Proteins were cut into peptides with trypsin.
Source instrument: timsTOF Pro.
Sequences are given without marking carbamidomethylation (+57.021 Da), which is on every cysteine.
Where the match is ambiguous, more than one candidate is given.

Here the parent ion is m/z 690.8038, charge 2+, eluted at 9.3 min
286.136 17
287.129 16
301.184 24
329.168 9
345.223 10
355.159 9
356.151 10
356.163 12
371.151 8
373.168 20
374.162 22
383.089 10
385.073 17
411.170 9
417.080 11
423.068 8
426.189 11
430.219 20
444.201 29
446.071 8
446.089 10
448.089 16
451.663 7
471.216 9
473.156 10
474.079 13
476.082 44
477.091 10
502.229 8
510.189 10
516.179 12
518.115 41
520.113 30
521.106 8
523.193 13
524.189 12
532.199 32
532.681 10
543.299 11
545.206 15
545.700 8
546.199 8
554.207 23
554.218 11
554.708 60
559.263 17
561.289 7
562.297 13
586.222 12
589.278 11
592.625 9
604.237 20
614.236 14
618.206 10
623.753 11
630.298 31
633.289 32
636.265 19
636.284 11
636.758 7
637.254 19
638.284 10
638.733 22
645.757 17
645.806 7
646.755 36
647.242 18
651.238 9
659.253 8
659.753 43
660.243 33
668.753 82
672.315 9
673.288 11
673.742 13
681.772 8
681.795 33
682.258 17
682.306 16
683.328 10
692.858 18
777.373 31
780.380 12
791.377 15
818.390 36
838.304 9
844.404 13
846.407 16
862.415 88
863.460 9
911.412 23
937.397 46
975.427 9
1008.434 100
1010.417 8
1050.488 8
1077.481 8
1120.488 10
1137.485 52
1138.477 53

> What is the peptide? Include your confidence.
DKEACFAEEGPK
Conf.: secure

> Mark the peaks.
- 1008.43: y9
- 1137.49: y10
- 937.40: y8
- 681.80: precursor-H2O^2
- 633.29: y11^2
- 532.20: b9-NH3^2
- 777.37: y7
- 630.30: y6
- 444.20: b4
- 301.18: y3
- 604.24: b5
- 430.22: y4
- 373.17: b3
- 559.26: y5
- 682.31: precursor-NH3^2
- 586.22: b5-H2O
- 426.19: b4-H2O
- 356.15: b3-NH3
- 355.16: b3-H2O

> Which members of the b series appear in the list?
b3, b4 and b5.

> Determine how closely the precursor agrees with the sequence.
The expected m/z is 690.8086, making the error -7.0 ppm.